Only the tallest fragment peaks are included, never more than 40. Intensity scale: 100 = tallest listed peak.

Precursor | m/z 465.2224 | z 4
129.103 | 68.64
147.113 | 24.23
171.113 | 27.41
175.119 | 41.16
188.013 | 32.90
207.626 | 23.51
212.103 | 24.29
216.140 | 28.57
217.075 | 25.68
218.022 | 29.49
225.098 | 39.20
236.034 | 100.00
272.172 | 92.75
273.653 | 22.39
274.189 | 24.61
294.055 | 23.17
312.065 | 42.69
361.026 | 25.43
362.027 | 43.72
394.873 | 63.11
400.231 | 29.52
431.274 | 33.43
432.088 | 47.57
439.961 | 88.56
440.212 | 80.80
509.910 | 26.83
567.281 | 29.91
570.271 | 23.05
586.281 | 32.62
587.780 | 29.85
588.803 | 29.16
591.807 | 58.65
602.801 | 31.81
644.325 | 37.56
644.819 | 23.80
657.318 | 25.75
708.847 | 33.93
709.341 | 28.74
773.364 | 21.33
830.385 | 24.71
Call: TPNEEIDRQNDDQRK, firm
Theoretical neutral mass: 1856.8613 Da; Precursor error: -0.4 ppm; Bond coverage: 9 of 14; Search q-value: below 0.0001; Organism: Homo sapiens; Measured neutral mass: 1856.860 Da; Order not fixed by the main ion series: D7-D11, Q13-R14
Explained peaks:
m/z 129.10: y1-18
m/z 147.11: y1
m/z 171.11: a2
m/z 207.63: y3-17^2
m/z 216.14: y3^2
m/z 273.65: y4^2
m/z 431.27: y3
m/z 439.96: y14^4
m/z 440.21: y14^4 iso1
m/z 586.28: y14^3
m/z 587.78: y9^2
m/z 644.33: y10^2
m/z 708.85: y11^2
m/z 773.36: y12^2
m/z 830.39: y13^2

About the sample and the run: Species in the dataset: Homo sapiens and Mus musculus. Protein digestion was performed with trypsin. Measurements were performed with Q Exactive as the instrument.